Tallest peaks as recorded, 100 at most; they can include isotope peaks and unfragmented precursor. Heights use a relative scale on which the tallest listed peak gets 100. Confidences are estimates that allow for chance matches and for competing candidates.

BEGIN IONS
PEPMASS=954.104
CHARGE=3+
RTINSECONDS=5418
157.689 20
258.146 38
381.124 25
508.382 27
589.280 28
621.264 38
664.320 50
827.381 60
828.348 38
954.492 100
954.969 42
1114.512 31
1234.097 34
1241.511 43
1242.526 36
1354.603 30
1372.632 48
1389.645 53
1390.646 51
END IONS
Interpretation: DSMEEVHGSSLSLVSSTSSLYSTAEEK
Probability correct: 0.60
Precursor neutral mass: 2859.290 Da
Peak identities: {"258.15": "y2-H2O", "621.26": "b12-H2O^2", "664.32": "y6", "827.38": "y7", "1114.51": "y10", "1241.51": "b12-H2O", "1354.60": "b13-H2O", "1372.63": "b13", "1389.65": "y13", "1390.65": "y13 13C"}

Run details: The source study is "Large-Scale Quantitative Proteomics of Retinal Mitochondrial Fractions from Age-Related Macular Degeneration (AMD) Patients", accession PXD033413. Organism: Homo sapiens. Sample conditions: material: retinal pigment epithelium, organelle-enriched fraction; clinical group: no AMD (Minnesota Grading System stage 1). The proteins had been digested by trypsin. Analysis was carried out on Orbitrap Fusion Lumos.